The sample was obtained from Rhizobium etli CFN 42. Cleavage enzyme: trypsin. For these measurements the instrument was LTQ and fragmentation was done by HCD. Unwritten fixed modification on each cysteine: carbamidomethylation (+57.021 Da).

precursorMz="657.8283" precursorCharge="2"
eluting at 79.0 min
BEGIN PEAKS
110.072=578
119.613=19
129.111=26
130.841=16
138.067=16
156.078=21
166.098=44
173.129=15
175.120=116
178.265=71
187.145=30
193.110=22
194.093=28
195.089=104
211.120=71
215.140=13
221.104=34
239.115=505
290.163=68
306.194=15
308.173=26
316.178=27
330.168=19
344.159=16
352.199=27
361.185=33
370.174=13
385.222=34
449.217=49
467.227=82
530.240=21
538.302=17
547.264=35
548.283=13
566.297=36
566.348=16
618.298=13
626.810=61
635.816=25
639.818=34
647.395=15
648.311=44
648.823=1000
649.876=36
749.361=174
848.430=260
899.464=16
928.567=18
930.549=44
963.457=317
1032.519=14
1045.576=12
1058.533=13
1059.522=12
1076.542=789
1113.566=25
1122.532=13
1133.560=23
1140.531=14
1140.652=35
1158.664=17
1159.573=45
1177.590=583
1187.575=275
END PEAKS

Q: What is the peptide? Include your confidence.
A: HTLDVTTWGER - 99%

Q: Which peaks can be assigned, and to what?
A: 110.072 H immonium, 175.120 y1, 187.145 TL-CO internal, 211.120 a2, 215.140 TL internal, 221.104 b2-H2O, 239.115 b2, 330.168 TLD internal, 344.159 y3-NH3, 352.199 b3, 361.185 y3, 449.217 b4-H2O, 467.227 b4, 530.240 y4-NH3, 538.302 a5, 547.264 y4, 548.283 b5-H2O, 566.297 b5, 648.311 y5, 648.823 prec-H2O 2+, 749.361 y6, 848.430 y7, 963.457 y8, 1058.533 y9-H2O, 1059.522 y9-NH3, 1076.542 y9, 1122.532 b10-H2O, 1140.531 b10, 1159.573 y10-H2O, 1177.590 y10

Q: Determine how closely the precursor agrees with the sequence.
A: The calculated m/z is 657.8255, so the error is +4.3 ppm.

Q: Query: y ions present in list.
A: y1, y3, y4, y5, y6, y7, y8, y9 and y10.

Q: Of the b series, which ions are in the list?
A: b2, b3, b4, b5 and b10.